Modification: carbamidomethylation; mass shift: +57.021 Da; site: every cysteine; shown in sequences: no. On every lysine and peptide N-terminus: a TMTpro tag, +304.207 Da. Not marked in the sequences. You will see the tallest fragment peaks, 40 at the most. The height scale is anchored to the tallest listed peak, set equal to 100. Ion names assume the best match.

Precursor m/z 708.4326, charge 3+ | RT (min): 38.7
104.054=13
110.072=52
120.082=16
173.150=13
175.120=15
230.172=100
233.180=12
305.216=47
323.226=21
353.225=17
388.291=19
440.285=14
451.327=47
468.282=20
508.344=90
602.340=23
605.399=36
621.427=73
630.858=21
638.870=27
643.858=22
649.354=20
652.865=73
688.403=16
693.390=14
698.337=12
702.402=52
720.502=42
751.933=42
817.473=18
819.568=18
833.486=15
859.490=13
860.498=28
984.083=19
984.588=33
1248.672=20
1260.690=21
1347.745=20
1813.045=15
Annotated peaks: 451.327 y1 +K; 508.344 y2 +G; 621.427 y3 +L; 720.502 y4 +V; 819.568 y5 +V; 468.282 b1 +Y; 602.340 b5(2+); 652.865 b6(2+) +T; 702.402 b7(2+) +V; 751.933 b8(2+) +V; 643.858 b6-H2O(2+); 693.390 b7-H2O(2+); 440.285 a1; 104.054 imm(M); 305.216 intact tag
Peptide: YKDMGTVVLGK
Conf.: 99%
Elemental formula: C78[13C]21H166N16[15N]6O25S | Explained intensity: 50% | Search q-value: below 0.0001 | Precursor neutral mass: 2122.276 Da

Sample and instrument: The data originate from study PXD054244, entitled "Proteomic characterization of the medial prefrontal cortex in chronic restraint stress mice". The sample was sourced from Mus musculus. Sample conditions: material: medial prefrontal cortex. The protease here was trypsin. Tandem mass spectra were obtained on Orbitrap Fusion Lumos.